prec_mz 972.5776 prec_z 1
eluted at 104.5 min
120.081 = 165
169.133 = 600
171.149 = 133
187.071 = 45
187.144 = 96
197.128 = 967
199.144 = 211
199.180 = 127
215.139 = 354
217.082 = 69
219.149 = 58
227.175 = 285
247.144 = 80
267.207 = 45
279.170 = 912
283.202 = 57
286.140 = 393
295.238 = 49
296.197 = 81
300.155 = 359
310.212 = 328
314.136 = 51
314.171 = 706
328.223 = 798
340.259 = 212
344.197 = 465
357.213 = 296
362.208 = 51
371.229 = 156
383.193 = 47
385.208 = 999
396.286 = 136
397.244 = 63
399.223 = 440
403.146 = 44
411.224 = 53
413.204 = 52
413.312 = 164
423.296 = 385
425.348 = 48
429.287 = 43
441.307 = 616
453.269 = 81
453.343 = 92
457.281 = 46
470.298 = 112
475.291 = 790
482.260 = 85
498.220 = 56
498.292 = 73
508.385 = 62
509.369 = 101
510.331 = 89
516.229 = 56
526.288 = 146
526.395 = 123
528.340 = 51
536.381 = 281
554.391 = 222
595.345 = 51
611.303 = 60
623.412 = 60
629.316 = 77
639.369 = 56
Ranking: {"VVDAIPVFL": "confident"}
PTMs: none
Calculated monoisotopic mass: 971.5692 Da
Mass error: +1.2 ppm
Bond coverage: 6 of 8
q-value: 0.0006
Protein: E3 ubiquitin-protein ligase TRIP12 (TRIP12, Q14669)
Location: 519-527
Residues the ladder does not order: F8-L9
Interpreted peaks:
ion	m/z
imm. F	120.081
a2	171.149
b2	199.144
y2	279.170
int(VDA)	286.140
int(DAI)	300.155
int(IPV)	310.212
b3	314.171
int(PVF)	344.197
a4	357.213
b4	385.208
int(VDAI)	399.223
y4-H2O	457.281
a5	470.298
y4	475.291
b5	498.292
b6	595.345

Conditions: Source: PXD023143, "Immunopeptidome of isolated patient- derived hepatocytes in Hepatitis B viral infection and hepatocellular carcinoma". In terms of species, the sample is from Homo sapiens. The sample: extract: HLA-I bound peptides (immunoprecipitation). A protease was not used on the sample before the peptides were measured. The fragmentation method was HCD, and the measurements were made on Orbitrap Fusion Lumos.